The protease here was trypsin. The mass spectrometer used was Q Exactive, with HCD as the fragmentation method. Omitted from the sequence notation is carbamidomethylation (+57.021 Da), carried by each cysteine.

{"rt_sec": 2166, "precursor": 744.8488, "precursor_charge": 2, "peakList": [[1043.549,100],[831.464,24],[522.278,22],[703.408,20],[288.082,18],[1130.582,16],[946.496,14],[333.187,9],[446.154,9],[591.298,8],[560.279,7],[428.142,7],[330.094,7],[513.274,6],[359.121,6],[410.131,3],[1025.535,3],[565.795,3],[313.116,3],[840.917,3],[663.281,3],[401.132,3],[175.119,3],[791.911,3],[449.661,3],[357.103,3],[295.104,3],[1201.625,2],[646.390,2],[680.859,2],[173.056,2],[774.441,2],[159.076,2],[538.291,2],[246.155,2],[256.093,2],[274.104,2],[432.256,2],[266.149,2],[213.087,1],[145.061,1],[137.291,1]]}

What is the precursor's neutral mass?
With 1.00728 as the proton mass, (m/z − 1.00728) × 2 = 1487.683 Da.

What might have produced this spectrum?
DGDASPDGAGTLVSAR (99%)

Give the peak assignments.
a2: 145.061
internal AS: 159.076
b2: 173.056
y1: 175.119
internal PD: 213.087
y2: 246.155
internal DAS-H2O: 256.093
internal DAS: 274.104
b3: 288.082
y3: 333.187
b4: 359.121
b5-H2O: 428.142
y4: 432.256
b5: 446.154
y11-H2O++: 513.274
y11++: 522.278
y12++: 565.795
y6: 646.390
y7: 703.408
y8: 774.441
y9: 831.464
y10: 946.496
y11-H2O: 1025.535
y11: 1043.549
y12: 1130.582
y13: 1201.625

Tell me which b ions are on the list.
b2, b3, b4 and b5.

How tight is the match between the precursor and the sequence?
By calculation the m/z is 744.8499, which means an error of -1.5 ppm.

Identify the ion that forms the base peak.
mz=1043.549; ion=y11; description=the last 11 residues (PDGAGTLVSAR), charge 1+